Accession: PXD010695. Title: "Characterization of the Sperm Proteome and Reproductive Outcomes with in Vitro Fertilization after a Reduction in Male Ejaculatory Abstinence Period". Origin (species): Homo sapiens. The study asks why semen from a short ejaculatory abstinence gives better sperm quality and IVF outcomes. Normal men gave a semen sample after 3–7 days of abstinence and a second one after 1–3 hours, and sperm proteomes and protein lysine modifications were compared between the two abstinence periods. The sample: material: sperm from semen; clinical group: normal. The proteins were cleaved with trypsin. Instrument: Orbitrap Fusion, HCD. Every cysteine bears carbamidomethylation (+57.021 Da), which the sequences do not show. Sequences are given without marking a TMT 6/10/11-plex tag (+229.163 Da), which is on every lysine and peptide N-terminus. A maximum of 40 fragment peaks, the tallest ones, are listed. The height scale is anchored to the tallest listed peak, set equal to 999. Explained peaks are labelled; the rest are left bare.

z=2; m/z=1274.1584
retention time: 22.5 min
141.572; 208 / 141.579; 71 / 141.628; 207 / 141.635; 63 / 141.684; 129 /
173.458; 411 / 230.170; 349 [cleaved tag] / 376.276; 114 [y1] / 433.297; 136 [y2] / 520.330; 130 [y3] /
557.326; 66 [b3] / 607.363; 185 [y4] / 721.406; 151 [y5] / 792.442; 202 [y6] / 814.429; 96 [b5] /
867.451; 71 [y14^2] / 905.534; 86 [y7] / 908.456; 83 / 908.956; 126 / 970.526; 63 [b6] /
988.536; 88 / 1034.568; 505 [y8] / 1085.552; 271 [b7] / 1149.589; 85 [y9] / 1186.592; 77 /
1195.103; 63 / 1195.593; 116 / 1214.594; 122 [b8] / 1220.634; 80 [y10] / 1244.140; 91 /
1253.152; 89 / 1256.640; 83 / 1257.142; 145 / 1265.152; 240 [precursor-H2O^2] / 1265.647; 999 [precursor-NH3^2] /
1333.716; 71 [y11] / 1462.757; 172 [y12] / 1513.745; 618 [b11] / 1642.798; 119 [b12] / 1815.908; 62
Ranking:
* QAQQERDELADEIANSSGK 99%
Modifications: only the fixed ones
Formula: C99[13C]8H177N29[15N]2O40
Calculated mass: 2546.2978 Da
Error: +1.7 ppm
Share of listed intensity explained: 70%
Cleavages seen: 15 of 18
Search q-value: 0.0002
Protein's organism: Homo sapiens